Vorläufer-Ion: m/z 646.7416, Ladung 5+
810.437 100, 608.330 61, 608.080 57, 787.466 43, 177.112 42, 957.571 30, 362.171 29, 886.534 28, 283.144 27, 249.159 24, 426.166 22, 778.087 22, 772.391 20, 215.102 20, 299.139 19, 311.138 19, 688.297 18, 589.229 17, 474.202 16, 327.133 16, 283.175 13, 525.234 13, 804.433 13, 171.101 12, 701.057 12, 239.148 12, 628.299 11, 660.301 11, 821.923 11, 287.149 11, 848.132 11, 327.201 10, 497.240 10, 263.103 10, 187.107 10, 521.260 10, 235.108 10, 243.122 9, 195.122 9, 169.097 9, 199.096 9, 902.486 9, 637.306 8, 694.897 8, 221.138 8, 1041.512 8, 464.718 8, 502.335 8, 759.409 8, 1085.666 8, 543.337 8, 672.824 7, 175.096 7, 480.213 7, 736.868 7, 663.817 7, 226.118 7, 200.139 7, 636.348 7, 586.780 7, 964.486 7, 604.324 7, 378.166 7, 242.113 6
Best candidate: VDFYYLPGSSPC[+57.0215]RSVIMTAKAVGVELNKK
Posterior probability: 90%
Monoisotopic mass: 3228.6675 Da | Species: Drosophila melanogaster | Precursor neutral mass: 3228.672 Da | Order not fixed by the main ion series: V1-D2, G8-S10, P11-I16, M17-A19, G23-E25, L26-K29
Peak labels: 187.107 -> a2, 215.102 -> b2, 242.113 -> internal PGS, 327.201 -> internal AVGV, 362.171 -> b3, 426.166 -> internal DFY, 474.202 -> internal FYY, 497.240 -> a4, 502.335 -> y4, 525.234 -> b4, 543.337 -> y10 2+, 589.229 -> internal DFYY, 660.301 -> a5, 688.297 -> b5, 694.897 -> y13 2+, 701.057 -> y19 3+, 778.087 -> y22 3+, 787.466 -> y7, 810.437 -> y23 3+, 848.132 -> y24 3+, 886.534 -> y8, 902.486 -> y25 3+, 957.571 -> y9, 1085.666 -> y10

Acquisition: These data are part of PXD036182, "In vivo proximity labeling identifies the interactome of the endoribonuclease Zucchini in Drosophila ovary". The sample was sourced from Drosophila melanogaster. Digested with trypsin. Measured on Orbitrap Eclipse (HCD).